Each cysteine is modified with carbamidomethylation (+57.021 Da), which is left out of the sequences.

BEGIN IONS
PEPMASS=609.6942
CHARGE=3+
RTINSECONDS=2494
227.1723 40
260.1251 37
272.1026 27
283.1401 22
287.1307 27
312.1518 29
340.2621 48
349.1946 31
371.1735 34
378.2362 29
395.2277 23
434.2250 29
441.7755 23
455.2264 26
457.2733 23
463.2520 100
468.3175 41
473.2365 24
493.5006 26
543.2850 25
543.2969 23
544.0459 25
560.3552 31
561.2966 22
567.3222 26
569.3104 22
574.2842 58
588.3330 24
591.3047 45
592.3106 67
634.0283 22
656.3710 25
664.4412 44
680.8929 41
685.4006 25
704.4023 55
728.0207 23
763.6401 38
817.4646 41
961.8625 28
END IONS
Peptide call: ILLQPVFAQLIQTASGK
ID confidence: 99%
Next best: none
Formula: C85H143N21O23
Theoretical neutral mass: 1826.0666 Da
Mass error: -3.2 ppm
Bond coverage: 8 of 16
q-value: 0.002
Protein match: photosystem I (psaB, D9IXI4)
Residues: 864-880
Identified fragments:
* 227.17 = b2
* 260.13 = internal TAS
* 340.26 = b3
* 463.25 = y5
* 468.32 = b4
* 543.30 = internal PVFAQ
* 574.28 = y6-NH3
* 591.30 = y6
* 664.44 = b6
* 704.40 = y7
* 817.46 = y8

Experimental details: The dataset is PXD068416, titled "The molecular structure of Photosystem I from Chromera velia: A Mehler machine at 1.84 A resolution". The sample was prepared from Chromera velia. Conditions of this sample: extract: in-gel tryptic digest. Peptides were produced with trypsin as the protease. What were the spectra measured on? timsTOF SCP.